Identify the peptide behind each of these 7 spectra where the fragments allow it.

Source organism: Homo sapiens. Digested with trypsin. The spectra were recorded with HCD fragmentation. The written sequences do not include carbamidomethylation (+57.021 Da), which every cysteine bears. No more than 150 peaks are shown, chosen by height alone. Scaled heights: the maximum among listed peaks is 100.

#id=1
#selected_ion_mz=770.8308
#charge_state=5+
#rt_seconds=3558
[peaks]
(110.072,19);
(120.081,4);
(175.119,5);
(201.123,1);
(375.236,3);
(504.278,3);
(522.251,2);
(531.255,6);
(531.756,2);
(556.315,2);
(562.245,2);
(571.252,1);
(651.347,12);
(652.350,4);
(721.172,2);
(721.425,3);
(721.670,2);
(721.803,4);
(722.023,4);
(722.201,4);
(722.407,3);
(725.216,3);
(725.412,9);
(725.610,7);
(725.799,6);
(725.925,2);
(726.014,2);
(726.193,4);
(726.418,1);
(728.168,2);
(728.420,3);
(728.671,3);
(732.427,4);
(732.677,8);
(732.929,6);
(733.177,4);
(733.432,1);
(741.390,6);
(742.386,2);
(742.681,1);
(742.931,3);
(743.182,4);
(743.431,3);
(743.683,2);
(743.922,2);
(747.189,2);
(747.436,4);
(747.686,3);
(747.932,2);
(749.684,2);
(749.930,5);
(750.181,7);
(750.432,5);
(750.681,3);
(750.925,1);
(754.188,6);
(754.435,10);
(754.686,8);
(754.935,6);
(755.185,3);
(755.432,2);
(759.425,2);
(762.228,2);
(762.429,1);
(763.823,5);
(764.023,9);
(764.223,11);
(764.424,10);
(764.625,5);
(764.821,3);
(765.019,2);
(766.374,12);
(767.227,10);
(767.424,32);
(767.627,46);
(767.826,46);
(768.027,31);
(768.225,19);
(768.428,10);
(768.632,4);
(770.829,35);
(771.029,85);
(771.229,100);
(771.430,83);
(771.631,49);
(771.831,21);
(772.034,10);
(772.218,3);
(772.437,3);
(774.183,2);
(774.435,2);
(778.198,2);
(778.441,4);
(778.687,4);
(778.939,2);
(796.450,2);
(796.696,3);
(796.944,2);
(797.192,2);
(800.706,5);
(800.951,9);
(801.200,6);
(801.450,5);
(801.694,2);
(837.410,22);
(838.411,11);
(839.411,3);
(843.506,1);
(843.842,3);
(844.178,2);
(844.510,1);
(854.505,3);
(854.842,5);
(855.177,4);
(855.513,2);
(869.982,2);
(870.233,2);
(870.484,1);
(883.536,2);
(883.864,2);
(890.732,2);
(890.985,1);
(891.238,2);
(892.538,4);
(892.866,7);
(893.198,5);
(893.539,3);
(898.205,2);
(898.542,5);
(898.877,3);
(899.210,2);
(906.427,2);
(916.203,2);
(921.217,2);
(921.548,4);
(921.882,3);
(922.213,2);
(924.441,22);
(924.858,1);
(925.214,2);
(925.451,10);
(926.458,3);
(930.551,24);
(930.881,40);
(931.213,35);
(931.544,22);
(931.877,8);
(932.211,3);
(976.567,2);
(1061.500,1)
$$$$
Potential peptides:
1) LDIAGRDITRYLIKLLLLRGYAFNHSADFETVR (strong)
PTMs: none
Molecular formula: C176H281N49O48
Cleavages seen: 12 of 32
Protein: Actin-related protein 2 (ACTR2, P61160)
Neutral mass: 3849.118 Da
Ion assignments:
ion	m/z
precursor(5+) 13C2	771.229
precursor(5+) 13C	771.029
precursor(5+) 13C3	771.430
precursor-NH3(5+) 13C2	767.826
precursor-NH3(5+) 13C	767.627
b24(3+) 13C	930.881
b24(3+) 13C2	931.213
precursor(5+)	770.829
precursor-NH3(5+)	767.424
precursor-NH3(5+) 13C3	768.027
b24(3+)	930.551
y7	837.410
y8	924.441
b24(3+) 13C3	931.544
immonium H	110.072
y5	651.347
y6	766.374
y7 13C	838.411
y8 13C	925.451
precursor-H2O(5+)	767.227
b23(3+) 13C	892.866
b7	741.390
y9(2+)	531.255
b23(3+) 13C2	893.198
y1	175.119
y5 13C	652.350
b23(3+)	892.538
immonium F	120.081
y3	375.236
y4	504.278
y8 13C2	926.458
b22(3+) 13C	843.842
y7 13C2	839.411
b23(3+) 13C3	893.539
y9(2+) 13C	531.756
b22(3+) 13C2	844.178
y9-H2O(2+)	522.251
b10(2+)	556.315
y8-H2O	906.427
b22(3+) 13C3	844.510
y9	1061.500
b22(3+)	843.506
a2	201.123

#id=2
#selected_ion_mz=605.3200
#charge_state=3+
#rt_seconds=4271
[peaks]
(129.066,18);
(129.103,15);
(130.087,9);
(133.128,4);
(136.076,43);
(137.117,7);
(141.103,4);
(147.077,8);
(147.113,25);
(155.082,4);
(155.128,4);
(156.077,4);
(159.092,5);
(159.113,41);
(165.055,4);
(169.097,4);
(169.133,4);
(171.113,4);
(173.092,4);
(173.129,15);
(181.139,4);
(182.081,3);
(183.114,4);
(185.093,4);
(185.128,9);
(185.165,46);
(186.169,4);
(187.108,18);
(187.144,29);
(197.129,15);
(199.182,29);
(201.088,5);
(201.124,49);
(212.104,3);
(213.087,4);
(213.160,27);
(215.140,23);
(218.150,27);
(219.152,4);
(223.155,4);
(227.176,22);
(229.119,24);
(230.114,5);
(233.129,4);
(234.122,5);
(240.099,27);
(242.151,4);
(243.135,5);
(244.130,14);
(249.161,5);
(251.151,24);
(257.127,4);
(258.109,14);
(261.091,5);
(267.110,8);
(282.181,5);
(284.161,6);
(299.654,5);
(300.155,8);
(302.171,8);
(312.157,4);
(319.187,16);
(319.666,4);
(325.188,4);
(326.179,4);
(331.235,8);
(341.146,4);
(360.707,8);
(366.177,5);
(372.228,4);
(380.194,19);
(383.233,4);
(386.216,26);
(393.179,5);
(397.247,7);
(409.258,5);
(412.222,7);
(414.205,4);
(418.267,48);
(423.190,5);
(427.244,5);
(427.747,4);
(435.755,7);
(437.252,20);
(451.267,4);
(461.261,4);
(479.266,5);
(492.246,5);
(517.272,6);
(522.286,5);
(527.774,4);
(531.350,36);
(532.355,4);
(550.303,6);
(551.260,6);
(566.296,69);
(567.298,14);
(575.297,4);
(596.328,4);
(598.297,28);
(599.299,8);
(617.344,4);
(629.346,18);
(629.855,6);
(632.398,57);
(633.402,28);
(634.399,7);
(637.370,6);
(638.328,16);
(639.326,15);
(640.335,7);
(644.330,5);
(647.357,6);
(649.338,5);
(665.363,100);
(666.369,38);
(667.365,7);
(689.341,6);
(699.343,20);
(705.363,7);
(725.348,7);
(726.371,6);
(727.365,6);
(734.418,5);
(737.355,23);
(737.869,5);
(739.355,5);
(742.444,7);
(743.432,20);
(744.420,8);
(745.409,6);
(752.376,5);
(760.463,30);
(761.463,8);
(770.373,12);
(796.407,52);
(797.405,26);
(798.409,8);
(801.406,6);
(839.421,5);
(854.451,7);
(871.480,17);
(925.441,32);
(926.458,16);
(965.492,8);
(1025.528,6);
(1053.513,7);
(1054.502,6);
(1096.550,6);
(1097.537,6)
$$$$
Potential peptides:
1) SVLHEVMEQQTLSIAK as its M+1 isotope (weak)
2) SVLHEVMEQ(deam)QTLSIAK (weak)
Either deamidation, or the instrument picked a heavier isotope.
Protein: DNA replication licensing factor MCM4 (MCM4, P33991)
Neutral mass: 1812.938 Da (M+1 peak)
Ion assignments under the best match:
ion	m/z
b6	665.363
b5	566.296
y6	632.398
b7	796.407
y2-NH3	201.124
y4	418.267
internal VL-CO	185.165
a2	159.113
b6 13C	666.369
y5	531.350
b8	925.441
y7	760.463
internal TL-CO	187.144
y6 13C	633.402
y2	218.150
internal VL	213.160
internal EQ-H2O	240.099
b7 13C	797.405
y1	147.113
internal EV	229.119
internal LH	251.151
internal TL	215.140
b4	437.252
y7-NH3	743.432
internal LHE	380.194
b2	187.108
y1-H2O	129.103
internal TL-H2O	197.129
b5 13C	567.298
internal EQ	258.109
internal IA	185.128
y1-NH3	130.087
y7 13C	761.463
internal HE	267.110
b7 13C2	798.409
y3	331.235
internal TLS	302.171
b9	1053.513
y8-H2O(2+)	435.755
y6 13C2	634.399
y7-H2O	742.444
a6	637.370
internal TLS-H2O	284.161
b6-H2O	647.357
b12-H2O(2+)	689.341
a4	409.258
b3-H2O	282.181
internal ME	261.091
internal QT	230.114
internal VLHE	479.266
internal HEV	366.177
y5 13C	532.355
internal QQ	257.127
internal VL-CO 13C	186.169
y2 13C	219.152
b2-H2O	169.097
internal LH-CO	223.155
internal QT-H2O	212.104

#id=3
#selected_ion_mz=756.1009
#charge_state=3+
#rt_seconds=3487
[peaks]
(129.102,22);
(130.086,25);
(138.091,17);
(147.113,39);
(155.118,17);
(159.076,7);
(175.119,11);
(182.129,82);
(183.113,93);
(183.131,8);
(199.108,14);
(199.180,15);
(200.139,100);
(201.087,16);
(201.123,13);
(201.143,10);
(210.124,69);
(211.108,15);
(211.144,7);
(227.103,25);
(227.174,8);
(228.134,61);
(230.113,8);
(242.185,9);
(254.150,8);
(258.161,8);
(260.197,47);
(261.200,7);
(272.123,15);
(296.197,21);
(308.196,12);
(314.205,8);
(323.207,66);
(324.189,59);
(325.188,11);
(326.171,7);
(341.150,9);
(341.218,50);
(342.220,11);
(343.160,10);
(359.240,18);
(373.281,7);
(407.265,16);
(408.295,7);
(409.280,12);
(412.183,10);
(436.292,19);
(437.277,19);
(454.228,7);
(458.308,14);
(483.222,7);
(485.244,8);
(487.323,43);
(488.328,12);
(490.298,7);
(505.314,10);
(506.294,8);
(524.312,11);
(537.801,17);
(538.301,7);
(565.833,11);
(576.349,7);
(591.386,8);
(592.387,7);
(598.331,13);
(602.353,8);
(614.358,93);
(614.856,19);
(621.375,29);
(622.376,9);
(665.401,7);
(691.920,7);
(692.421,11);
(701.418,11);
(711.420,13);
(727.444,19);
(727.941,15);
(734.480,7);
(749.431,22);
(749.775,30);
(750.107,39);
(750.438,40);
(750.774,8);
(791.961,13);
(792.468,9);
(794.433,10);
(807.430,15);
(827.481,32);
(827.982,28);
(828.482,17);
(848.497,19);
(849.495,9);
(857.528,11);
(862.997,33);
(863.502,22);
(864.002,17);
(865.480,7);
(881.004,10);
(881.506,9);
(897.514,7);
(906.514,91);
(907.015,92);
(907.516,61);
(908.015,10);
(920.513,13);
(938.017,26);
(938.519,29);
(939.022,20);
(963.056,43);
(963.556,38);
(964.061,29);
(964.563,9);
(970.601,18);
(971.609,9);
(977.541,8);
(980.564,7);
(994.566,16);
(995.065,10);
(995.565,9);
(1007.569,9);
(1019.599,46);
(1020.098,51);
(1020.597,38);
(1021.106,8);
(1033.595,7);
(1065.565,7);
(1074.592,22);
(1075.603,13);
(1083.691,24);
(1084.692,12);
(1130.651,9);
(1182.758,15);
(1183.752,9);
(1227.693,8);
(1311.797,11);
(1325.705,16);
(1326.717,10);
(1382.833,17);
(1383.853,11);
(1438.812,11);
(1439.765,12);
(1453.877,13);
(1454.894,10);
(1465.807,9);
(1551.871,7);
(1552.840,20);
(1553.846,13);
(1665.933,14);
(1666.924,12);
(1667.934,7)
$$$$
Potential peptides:
1) QVLLSAAEAAEVILRVDNIIK as its M+1 isotope (strong)
PTMs: none
Molecular formula: C101H177N27O31
Cleavages seen: 19 of 20
Protein: T-complex protein 1 subunit beta (CCT2, P78371)
Neutral mass: 2265.281 Da (M+1 peak)
Ion assignments:
ion	m/z
a2	200.139
internal LS-H2O	183.113
y17(2+) 13C	907.015
y17(2+)	906.514
b2-H2O	210.124
b3-H2O	323.207
y17(2+) 13C2	907.516
b2	228.134
b3-NH3	324.189
y19(2+) 13C	1020.098
b3	341.218
y2	260.197
y19(2+)	1019.599
y18(2+)	963.056
y4	487.323
precursor-H2O(3+) 13C2	750.438
precursor-H2O(3+) 13C	750.107
y1	147.113
y18(2+) 13C	963.556
y19(2+) 13C2	1020.597
y16(2+)	862.997
y15(2+)	827.481
precursor-H2O(3+)	749.775
y18(2+) 13C2	964.061
b18-H2O(2+) 13C	938.519
y15(2+) 13C	827.982
b18-H2O(2+)	938.017
y1-NH3	130.086
y9	1083.691
y1-H2O	129.102
y16(2+) 13C	863.502
internal LLS-H2O	296.197
b18-H2O(2+) 13C2	939.022
b4-NH3	437.277
y13(2+)	727.444
b4-H2O	436.292
y8	970.601
y15(2+) 13C2	828.482
y12	1382.833
y16(2+) 13C2	864.002
internal AE	201.087
b19-H2O(2+)	994.566
b2-NH3	211.108
internal LL-CO	199.180
y13(2+) 13C	727.941
internal AAE	272.123
y10	1182.758
y13	1453.877
y14(2+)	791.961
internal LS	201.123
y4 13C	488.328
y9 13C	1084.692
y12(2+) 13C	692.421
b3 13C	342.220
y11	1311.797
b5-NH3	524.312
y7	857.528
y6	701.418
b19-H2O(2+) 13C	995.065
y17(2+) 13C3	908.015
b8-H2O	794.433
internal DNI	343.160
b17-H2O(2+)	881.004
a2 13C	201.143
y18(2+) 13C3	964.563
y14(2+) 13C	792.468
y8 13C	971.609
y10 13C	1183.752
y2-H2O	242.185
b19-H2O(2+) 13C2	995.565
b17-H2O(2+) 13C	881.506
y5	602.353
internal LLS	314.205
internal LL	227.174
internal RVDN	485.244
y19(2+) 13C3	1021.106
internal SAA	230.113
precursor-H2O(3+) 13C3	750.774
y12(2+)	691.920
b9-H2O	865.480
y2 13C	261.200
internal SA	159.076
b11-H2O	1065.565
y3	373.281
y17-H2O(2+)	897.514
b7-H2O	665.401

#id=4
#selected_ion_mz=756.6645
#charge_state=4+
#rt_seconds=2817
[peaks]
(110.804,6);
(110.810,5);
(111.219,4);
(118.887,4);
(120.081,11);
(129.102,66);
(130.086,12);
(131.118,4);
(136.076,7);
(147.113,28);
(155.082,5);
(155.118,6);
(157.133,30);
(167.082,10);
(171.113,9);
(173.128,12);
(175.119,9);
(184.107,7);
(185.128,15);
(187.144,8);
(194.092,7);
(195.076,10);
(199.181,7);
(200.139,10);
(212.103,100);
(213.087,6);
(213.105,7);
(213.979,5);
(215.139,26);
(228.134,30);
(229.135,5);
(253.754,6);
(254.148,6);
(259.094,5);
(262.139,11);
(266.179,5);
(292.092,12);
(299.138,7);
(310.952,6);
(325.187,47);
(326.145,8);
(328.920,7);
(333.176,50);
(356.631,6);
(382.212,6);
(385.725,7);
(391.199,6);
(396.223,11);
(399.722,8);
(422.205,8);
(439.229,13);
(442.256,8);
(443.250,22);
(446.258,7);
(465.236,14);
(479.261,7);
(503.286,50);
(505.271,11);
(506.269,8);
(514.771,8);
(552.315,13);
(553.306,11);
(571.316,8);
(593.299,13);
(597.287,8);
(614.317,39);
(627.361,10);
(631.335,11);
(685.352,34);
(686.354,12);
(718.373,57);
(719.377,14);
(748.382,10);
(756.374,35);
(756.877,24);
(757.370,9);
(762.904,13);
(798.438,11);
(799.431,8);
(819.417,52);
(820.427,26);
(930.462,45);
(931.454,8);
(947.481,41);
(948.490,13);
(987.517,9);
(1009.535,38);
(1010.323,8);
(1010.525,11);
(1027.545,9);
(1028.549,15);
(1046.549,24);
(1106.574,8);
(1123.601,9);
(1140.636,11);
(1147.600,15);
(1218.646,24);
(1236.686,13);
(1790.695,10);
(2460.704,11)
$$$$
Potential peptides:
1) ALKEENIQTLLINPNIATVQTSQGLADK as its M+1 isotope (moderate)
2) ALKEENIQTLLIN(deam)PNIATVQTSQGLADK (very weak)
3) ALKEENIQTLLINPN(deam)IATVQTSQGLADK (very weak)
Protein: Multifunctional protein CAD (CAD, P27708)
Neutral mass: 3022.629 Da (M+1 peak)
Ion assignments under the best match:
ion	m/z
internal NP	212.103
y1-H2O	129.102
y7	718.373
y8	819.417
y5	503.286
y3	333.176
internal INP	325.187
y9-NH3	930.462
y9	947.481
y6-NH3	614.317
b9-H2O	1009.535
b6	685.352
internal NI	228.134
a2	157.133
y1	147.113
internal TL	215.139
y10	1046.549
y12	1218.646
b2	185.128
y10-H2O	1028.549
y11	1147.600
y7 13C	719.377
y9-H2O(2+)	465.236
y9 13C	948.490
y15-H2O(2+)	762.904
b11-NH3	1236.686
internal INPN	439.229
b6 13C	686.354
y1-NH3	130.086
y2	262.139
b7	798.438
b5-H2O	553.306
y6	631.335
b9-H2O(2+)	505.271
internal PNIA	396.223
b10	1140.636
b9-NH3	1010.525
b11(2+)	627.361
internal NI-CO	200.139
internal GL	171.113
b10-NH3	1123.601
b9	1027.545
b5	571.316
internal NPN	326.145
b7(2+)	399.722
internal TL-CO	187.144
y10-H2O(2+)	514.771
internal NP 13C	213.105
y4	446.258
internal NP-CO	184.107
internal EE	259.094
internal NI 13C	229.135

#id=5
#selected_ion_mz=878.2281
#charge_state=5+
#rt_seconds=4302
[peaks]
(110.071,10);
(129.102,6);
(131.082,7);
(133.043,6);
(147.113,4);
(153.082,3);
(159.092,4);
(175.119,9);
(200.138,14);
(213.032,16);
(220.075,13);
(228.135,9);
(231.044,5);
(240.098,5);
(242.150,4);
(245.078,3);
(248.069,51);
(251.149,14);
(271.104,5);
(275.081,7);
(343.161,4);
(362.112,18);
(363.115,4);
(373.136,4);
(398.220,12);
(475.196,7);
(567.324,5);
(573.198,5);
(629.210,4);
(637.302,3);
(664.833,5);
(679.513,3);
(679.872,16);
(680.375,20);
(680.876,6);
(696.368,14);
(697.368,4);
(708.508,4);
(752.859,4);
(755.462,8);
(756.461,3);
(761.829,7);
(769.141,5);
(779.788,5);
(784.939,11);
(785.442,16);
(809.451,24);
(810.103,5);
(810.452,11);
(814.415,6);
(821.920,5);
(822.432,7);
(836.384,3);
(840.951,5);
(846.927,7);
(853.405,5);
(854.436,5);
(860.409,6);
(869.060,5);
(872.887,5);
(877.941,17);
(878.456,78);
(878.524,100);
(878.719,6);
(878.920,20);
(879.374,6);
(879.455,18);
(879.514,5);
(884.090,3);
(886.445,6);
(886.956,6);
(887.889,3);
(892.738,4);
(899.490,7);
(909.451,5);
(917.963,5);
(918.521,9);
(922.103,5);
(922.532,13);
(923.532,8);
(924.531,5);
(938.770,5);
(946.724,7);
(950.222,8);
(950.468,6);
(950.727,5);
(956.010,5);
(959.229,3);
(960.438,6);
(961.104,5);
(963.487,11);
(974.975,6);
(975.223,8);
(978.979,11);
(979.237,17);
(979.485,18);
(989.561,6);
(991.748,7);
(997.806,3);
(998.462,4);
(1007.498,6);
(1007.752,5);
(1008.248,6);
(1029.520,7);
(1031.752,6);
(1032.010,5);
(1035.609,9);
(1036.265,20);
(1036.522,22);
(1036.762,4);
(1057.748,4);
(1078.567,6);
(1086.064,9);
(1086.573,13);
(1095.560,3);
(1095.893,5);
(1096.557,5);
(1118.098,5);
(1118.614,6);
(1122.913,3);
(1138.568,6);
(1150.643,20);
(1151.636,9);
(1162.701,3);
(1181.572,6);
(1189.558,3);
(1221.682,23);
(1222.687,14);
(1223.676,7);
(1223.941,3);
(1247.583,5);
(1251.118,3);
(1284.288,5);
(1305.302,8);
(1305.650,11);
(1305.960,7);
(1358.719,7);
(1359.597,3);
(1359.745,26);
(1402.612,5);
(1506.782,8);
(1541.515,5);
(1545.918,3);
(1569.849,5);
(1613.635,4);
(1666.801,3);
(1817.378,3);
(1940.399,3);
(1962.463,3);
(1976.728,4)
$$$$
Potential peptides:
1) SCNLDEQQELVERDDEKQLM(ox)NVEPIHADILLETYKR (strong)
PTMs: oxidation on M20
Molecular formula: C185H300N52O67S2
Cleavages seen: 16 of 35
Protein: Receptor-type tyrosine-protein phosphatase C (PTPRC, P08575)
Neutral mass: 4386.104 Da
Ion assignments:
ion	m/z
b2	248.069
y6	809.451
y10	1221.682
y11(2+) 13C	680.375
y9	1150.643
b3	362.112
y11(2+)	679.872
y13(2+) 13C	785.442
y5	696.368
y10 13C	1222.687
y7	922.532
y18(2+) 13C	1086.573
a2	220.075
y13(2+)	784.939
y6 13C	810.452
immonium H	110.071
y9 13C	1151.636
y8	1035.609
y1	175.119
y18(2+)	1086.064
y7 13C	923.532
y11	1358.719
b4	475.196
y17(2+)	1029.520
immonium C(cam)	133.043
y11(2+) 13C2	680.876
y14-NH3(2+)	840.951
y4	567.324
y16(2+)	956.010
b5-NH3	573.198
y7 13C2	924.531
internal NLD	343.161
b3 13C	363.115
internal DEQ	373.136
y5 13C	697.368

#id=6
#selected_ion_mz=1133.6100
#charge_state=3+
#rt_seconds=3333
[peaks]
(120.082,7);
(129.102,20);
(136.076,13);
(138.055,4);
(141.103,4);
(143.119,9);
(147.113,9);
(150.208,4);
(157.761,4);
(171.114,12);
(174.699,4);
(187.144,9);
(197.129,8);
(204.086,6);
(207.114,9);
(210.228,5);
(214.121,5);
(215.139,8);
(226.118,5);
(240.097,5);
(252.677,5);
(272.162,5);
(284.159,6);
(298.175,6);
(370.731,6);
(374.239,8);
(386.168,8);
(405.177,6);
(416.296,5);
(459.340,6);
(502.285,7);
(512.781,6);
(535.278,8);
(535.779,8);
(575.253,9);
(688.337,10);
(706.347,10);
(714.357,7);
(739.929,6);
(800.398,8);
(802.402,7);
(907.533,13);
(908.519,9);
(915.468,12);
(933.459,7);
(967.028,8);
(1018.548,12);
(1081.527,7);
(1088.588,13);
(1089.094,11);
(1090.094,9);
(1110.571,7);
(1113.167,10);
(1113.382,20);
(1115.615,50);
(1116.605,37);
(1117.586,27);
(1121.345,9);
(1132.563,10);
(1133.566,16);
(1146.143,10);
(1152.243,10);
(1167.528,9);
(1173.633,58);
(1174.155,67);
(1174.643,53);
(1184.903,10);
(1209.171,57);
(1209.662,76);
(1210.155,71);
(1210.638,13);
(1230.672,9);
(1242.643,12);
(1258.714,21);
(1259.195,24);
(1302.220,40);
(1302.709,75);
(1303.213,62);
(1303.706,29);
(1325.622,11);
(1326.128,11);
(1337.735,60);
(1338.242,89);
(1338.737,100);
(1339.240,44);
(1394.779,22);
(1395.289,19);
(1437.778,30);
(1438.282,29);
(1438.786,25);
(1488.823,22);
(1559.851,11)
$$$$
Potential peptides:
1) AYSTTSIASVAGLTAAAYRVTLNPPGTFLEGVAK as its M+1 isotope (strong)
PTMs: none
Molecular formula: C153H245N39O48
Cleavages seen: 12 of 33
Protein: NADH dehydrogenase [ubiquinone] 1 alpha subcomplex subunit 11 (NDUFA11, Q86Y39)
Neutral mass: 3397.808 Da (M+1 peak)
Ion assignments:
ion	m/z
y27(2+) 13C2	1338.737
y27(2+) 13C	1338.242
y27(2+)	1337.735
y23(2+)	1173.633
y24(2+)	1209.171
y11	1115.615
y27(2+) 13C3	1339.240
y26(2+)	1302.220
y29(2+)	1437.778
y29(2+) 13C	1438.282
y29(2+) 13C2	1438.786
y25(2+)	1258.714
y1-H2O	129.102
y21(2+)	1088.588
immonium Y	136.076
y10	1018.548
y21(2+) 13C	1089.094
b7-H2O	706.347
y1	147.113
a2	207.114
y4	374.239
y18(2+)	967.028
immonium F	120.082
b4-H2O	405.177
internal SIA	272.162
internal AAA	214.121

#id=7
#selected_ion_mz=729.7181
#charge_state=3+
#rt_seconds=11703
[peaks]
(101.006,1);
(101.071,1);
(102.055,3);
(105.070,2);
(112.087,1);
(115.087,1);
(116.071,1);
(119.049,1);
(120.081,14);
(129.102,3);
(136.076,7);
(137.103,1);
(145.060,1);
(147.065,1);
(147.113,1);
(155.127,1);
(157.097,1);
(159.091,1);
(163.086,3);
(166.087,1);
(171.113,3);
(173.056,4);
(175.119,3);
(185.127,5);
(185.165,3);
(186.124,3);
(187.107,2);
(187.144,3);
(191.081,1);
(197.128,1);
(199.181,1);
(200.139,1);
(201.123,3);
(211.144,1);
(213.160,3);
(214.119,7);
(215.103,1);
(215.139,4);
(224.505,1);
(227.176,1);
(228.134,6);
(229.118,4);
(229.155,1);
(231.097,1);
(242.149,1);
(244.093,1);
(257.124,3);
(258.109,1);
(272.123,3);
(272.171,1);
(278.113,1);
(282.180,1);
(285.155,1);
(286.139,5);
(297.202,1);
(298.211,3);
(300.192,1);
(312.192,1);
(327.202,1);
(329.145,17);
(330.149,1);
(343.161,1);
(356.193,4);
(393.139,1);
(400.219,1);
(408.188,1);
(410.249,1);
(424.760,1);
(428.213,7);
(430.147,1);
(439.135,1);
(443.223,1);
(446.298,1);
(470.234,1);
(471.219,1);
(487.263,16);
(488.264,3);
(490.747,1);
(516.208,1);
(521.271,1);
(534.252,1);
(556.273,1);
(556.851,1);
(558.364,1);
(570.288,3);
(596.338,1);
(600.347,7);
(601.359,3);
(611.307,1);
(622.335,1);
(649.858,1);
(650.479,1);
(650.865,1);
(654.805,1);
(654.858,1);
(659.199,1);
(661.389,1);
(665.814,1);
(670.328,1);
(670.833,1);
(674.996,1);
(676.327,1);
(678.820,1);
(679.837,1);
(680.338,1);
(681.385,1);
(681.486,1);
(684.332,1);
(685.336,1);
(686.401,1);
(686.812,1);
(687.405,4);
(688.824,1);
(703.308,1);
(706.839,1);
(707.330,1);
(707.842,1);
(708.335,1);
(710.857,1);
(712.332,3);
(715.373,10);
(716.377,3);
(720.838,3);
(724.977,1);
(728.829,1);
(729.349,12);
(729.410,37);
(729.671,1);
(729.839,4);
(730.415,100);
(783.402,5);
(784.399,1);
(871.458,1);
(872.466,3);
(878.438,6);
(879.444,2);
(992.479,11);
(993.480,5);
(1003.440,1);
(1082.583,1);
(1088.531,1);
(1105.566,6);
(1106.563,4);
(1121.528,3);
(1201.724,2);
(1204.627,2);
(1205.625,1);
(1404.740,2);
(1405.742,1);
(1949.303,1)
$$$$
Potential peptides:
1) (carb)-GIDVQQVSLVINYDLPTNR (very strong)
PTMs: carbamylation on the N-terminus
Molecular formula: C95H155N27O32
Cleavages seen: 14 of 18
Neutral mass: 2186.132 Da
Ion assignments:
ion	m/z
b3	329.145
y4	487.263
y8	992.479
y6	715.373
y5	600.347
b2	214.119
immonium Y	136.076
b4	428.213
y9	1105.566
y7	878.438
internal VQ	228.134
y8 13C	993.480
b7	783.402
internal ID	229.118
y9 13C	1106.563
internal VQQ	356.193
internal LV-CO	185.165
y4 13C	488.264
a2	186.124
internal SL	201.123
y1	175.119
internal LV	213.160
internal QQ	257.124
y6 13C	716.377
y7 13C	879.444
y10	1204.627
y12	1404.740
internal VS	187.107
immonium Q	101.071
internal DV	215.103
internal VSL-H2O	282.180
internal VQ-CO	200.139
internal DVQQ	471.219
b6	684.332
b7 13C	784.399
y9-NH3	1088.531
b3 13C	330.149
y10 13C	1205.625
a4	400.219
b10	1082.583
y15-H2O(2+)	871.458
internal LPT	312.192
immonium R-NH3	112.087
b6 13C	685.336
internal DVQ	343.161
internal LP	211.144
y12 13C	1405.742
internal NYD	393.139
y4-NH3	470.234
b5	556.273
internal NY	278.113
internal VIN	327.202
internal QQVS	443.223
internal VSL	300.192